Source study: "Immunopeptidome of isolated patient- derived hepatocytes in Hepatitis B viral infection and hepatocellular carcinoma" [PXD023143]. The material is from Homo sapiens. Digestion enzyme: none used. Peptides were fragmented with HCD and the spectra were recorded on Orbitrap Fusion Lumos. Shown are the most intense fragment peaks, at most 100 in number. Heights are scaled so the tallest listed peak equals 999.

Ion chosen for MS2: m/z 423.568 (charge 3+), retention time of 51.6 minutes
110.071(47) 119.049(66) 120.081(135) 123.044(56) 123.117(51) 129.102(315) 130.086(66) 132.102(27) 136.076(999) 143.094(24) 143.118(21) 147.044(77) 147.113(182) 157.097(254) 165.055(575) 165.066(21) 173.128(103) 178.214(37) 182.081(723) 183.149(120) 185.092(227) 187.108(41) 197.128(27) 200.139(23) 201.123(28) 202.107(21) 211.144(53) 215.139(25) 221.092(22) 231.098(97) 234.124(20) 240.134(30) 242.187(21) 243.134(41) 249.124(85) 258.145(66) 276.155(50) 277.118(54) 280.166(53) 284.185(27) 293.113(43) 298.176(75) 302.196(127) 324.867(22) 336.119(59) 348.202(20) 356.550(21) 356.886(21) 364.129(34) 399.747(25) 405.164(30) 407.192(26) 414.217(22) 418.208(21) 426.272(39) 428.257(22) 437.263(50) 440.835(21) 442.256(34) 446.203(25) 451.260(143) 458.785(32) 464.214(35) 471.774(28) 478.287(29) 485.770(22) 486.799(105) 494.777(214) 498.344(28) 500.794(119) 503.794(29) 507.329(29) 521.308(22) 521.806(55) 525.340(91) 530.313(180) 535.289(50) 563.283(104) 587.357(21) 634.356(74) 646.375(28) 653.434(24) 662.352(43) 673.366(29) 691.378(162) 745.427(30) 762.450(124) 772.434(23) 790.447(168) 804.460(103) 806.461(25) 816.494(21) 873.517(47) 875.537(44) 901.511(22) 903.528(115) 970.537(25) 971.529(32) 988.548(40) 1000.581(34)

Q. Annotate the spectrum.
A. 182.081 y1 +Y | 185.092 b2 +SP | 298.176 b3 +I | 426.272 b4 +K | 525.340 b5 +V | 653.434 b6 +K | 816.494 b7 +Y | 873.517 b8 +G | 437.263 b8(2+) | 988.548 b9 +D | 494.777 b9(2+) | 280.166 b3-18 | 507.329 b5-18 | 399.747 b7-18(2+) | 428.257 b8-18(2+) | 970.537 b9-18 | 485.770 b9-18(2+) | 157.097 a2 | 336.119 internal YGD | 464.214 internal KYGD | 136.076 imm Y

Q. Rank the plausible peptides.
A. SPIKVKYGDVY
Certainty: firm, 99%